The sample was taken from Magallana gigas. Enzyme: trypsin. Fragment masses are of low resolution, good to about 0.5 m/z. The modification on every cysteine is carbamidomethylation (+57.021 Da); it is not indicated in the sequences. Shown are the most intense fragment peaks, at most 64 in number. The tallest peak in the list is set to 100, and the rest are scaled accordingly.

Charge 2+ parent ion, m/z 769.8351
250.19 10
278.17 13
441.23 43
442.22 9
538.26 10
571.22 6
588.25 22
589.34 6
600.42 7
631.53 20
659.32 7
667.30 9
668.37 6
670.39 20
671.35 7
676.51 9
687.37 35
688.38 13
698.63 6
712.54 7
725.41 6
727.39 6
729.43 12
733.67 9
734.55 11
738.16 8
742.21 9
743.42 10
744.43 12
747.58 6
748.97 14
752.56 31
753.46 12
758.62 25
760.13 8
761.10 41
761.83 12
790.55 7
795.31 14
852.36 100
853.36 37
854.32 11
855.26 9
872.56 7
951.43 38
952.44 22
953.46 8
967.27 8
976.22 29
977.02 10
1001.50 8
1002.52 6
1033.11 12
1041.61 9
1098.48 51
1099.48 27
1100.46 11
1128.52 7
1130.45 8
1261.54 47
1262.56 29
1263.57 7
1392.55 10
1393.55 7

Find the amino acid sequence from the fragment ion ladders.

Precursor m/z 769.8351, charge 2+, neutral mass 1537.656 Da.

In the y series, reading runs from the C-terminus and begins at water plus a proton (19.018):
y? 538.26: +519.24 = a gap, left open
y? 667.30: +129.04 = E
y? 795.31: +128.01 = K/Q
y? 852.36: +57.05 = G
y? 951.43: +99.07 = V
y? 1098.48: +147.05 = F
y? 1261.54: +163.06 = Y
Delta mass, final y ion to intact peptide (MH+): 277.12 = a mass that would fit N + Y

b series, read from the N-terminus, starting from a proton (1.007):
b? 441.23: +440.22 = a gap, left open
b? 588.25: +147.02 = F
b? 687.37: +99.12 = V
b? 744.43: +57.06 = G
b? 872.56: +128.13 = K/Q
b? 1001.50: +128.94 = E
b? 1130.45: +128.95 = E
b? 1392.55: +262.10 = a mass that would fit D + F, or D + M(+15.99), or M + M, or V + Y
The whole peptide (MH+ - H2O) lies 128.10 above the last b ion, matching K/Q

The steps fix {277.12}YFVG(K/Q)EE{262.10}(K/Q), where a mass stands for residues that they leave open.

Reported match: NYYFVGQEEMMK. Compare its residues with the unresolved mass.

NY weighs 277.106, for the gap of 277.12.
MM weighs 262.081, for the gap of 262.10.
Calculated mass 1537.658 Da; observed 1537.656 Da.

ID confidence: 0.99
Ions assigned: 250.19 a2 | 278.17 y2 or b2 | 441.23 b3 | 442.22 b3 iso1 | 538.26 y4 | 571.22 b4-NH3 | 588.25 b4 | 589.34 b4 iso1 | 631.53 y10 2+ | 659.32 a5 | 667.30 y5 | 670.39 b5-NH3 | 671.35 b5-NH3 iso1 | 687.37 b5 | 688.38 b5 iso1 | 727.39 b6-NH3 | 744.43 b6 | 761.10 p-H2O 2+ | 795.31 y6 | 852.36 y7 | 853.36 y7 iso1 | 872.56 b7 | 951.43 y8 | 952.44 y8 iso1 | 1001.50 b8 | 1002.52 b8 iso1 | 1098.48 y9 | 1099.48 y9 iso1 | 1130.45 b9 | 1261.54 y10 | 1262.56 y10 iso1 | 1392.55 b11 | 1393.55 b11 iso1